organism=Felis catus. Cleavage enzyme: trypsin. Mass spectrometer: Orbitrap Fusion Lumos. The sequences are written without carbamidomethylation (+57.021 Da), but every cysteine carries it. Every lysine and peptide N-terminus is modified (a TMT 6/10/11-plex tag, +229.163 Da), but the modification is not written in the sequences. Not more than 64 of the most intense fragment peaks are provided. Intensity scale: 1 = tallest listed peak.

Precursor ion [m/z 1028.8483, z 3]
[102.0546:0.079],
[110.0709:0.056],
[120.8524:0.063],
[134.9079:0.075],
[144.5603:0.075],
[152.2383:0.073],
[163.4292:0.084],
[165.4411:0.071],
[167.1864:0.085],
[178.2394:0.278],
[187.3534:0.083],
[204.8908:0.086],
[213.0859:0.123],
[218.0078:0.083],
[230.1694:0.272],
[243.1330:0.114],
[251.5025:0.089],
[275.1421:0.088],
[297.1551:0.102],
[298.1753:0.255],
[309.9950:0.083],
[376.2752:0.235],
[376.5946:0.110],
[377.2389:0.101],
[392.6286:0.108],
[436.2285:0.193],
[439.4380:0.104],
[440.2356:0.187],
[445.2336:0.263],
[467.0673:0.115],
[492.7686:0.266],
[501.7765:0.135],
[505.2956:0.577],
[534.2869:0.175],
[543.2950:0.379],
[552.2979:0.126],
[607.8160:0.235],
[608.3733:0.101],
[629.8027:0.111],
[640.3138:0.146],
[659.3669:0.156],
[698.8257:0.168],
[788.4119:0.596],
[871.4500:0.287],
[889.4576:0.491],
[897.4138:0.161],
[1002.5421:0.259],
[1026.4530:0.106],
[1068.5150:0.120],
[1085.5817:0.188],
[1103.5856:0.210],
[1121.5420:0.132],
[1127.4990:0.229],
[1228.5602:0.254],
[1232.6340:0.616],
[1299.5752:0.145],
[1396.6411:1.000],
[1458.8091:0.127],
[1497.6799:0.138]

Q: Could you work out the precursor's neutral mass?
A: Using (m/z − 1.00728) × 3, the mass is 3083.523 Da.

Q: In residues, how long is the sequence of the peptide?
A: Length: 25 residues.

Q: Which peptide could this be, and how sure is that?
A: FQPGETLTEILETPATTEQEAEHQR
Conf.: very strong, 99%

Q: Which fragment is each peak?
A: 1396.6411 -> y12; 1232.6340 -> b9; 788.4119 -> b5; 505.2956 -> b2; 889.4576 -> b6; 871.4500 -> b6-H2O; 230.1694 -> intact tag; 1002.5421 -> b7; 1228.5602 -> y10; 1127.4990 -> y9; 1103.5856 -> b8; 1085.5817 -> b8-H2O; 440.2356 -> y3; 698.8257 -> y12^2; 897.4138 -> y7; 659.3669 -> b4; 640.3138 -> y5; 1299.5752 -> y11; 1497.6799 -> y13; 1458.8091 -> b11; 243.1330 -> internal EI; 1026.4530 -> y8; 377.2389 -> b1; 102.0546 -> imm(E); 110.0709 -> imm(H)

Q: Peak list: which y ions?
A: y3, y5, y7, y8, y9, y10, y11, y12 and y13.

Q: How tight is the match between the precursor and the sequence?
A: The calculated value is m/z 1028.8490, and the resulting error is -0.6 ppm.